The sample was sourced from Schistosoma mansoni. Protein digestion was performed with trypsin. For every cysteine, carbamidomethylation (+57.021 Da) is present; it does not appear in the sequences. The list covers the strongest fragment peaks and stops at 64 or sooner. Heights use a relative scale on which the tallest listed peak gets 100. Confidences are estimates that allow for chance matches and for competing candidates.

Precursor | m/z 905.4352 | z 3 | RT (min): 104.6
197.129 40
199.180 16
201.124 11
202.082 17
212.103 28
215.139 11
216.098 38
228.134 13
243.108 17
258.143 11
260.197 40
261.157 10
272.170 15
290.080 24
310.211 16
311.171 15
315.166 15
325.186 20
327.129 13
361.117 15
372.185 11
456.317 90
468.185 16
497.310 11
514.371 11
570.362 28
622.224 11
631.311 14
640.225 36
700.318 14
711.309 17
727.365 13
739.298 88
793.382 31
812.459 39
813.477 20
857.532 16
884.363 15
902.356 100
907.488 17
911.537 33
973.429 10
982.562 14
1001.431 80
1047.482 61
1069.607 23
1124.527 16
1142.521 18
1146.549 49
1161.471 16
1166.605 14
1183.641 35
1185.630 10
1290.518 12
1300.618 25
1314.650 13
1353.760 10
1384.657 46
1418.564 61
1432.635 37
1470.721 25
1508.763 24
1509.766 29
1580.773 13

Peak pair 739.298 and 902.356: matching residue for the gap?
Measured gap 163.058 versus residue mass 163.063: a match to tyrosine (Y).

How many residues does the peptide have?
25 residues long.

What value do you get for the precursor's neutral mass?
M = (m/z − 1.00728) × 3 = 2713.284 Da.

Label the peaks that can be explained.
internal PV = 197.13, internal NS = 202.08, internal NP = 212.10, internal IN = 228.13, internal NQ = 243.11, internal SAV = 258.14, y2 = 260.20, internal CE = 290.08, internal PVI = 310.21, internal NPV = 311.17, internal INS = 315.17, internal CEA = 361.12, internal GINS = 372.19, y4 = 456.32, b4 = 468.19, y5 = 570.36, b6-H2O = 622.22, b6 = 640.23, a7 = 711.31, b7 = 739.30, y7 = 812.46, b8-H2O = 884.36, b8 = 902.36, y8 = 911.54, y9 = 982.56, b9 = 1001.43, y10 = 1069.61, b10 = 1161.47, y11-NH3 = 1166.61, y11 = 1183.64, b11 = 1290.52, y13 = 1353.76, b13 = 1418.56

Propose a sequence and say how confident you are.
SDQHGDVYVCEAGINSAVNQNPVIK (near certain)

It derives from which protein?
Ig-like domain-containing protein (A0A5K4F4X5), residues 207 to 231.

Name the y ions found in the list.
y2, y4, y5, y7, y8, y9, y10, y11 and y13.

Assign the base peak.
That peak, m/z 902.356, is b8: the first 8 residues (SDQHGDVY), charge 1+.